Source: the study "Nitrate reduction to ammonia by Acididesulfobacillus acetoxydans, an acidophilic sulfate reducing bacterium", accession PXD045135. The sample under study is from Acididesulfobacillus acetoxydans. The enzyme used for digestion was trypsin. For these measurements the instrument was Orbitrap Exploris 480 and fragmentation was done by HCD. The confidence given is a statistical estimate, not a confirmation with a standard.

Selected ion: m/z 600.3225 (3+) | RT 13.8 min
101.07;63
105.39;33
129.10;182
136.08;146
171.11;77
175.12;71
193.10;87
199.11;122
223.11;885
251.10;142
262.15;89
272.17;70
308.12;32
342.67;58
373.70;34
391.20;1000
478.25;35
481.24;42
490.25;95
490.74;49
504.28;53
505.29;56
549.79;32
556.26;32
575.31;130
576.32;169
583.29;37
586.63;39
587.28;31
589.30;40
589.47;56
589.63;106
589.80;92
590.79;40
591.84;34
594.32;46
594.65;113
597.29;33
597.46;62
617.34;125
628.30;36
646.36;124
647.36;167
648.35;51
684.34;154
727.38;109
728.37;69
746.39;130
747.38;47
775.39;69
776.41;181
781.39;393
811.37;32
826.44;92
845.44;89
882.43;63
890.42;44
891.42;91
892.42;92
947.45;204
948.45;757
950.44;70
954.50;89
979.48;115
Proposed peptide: ENDRLVVQVEGAKGER (very likely)
Chemical formula: C74H127N25O27; Mass error: +6.9 ppm; Bonds covered: 7 of 15; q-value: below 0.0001; Source protein: Dihydrolipoyl dehydrogenase (DEACI_0206, A0A8S0Y4F7); Observed mass: 1797.946 Da; Stretches of unproven order: E1-L5, G11-E15
Ions assigned:
- 101.07: imm Q
- 175.12: y1
- 373.70: y7++
- 478.25: y9-H2O++
- 583.29: b10-NH3++
- 594.32: precursor-H2O+++
- 594.65: precursor-NH3+++
- 617.34: y6
- 628.30: b5
- 727.38: b6
- 728.37: y7-H2O
- 746.39: y7
- 826.44: b7
- 845.44: y8
- 954.50: b8
Likely interfering peptide: SYGDEAALESR, 2+, precursor 599.28. Ions: b2 251.10, y2 262.15, b3 308.12, y4 504.28, y5 575.31, y6 646.36, y7 775.39, y8 890.42, y9 947.45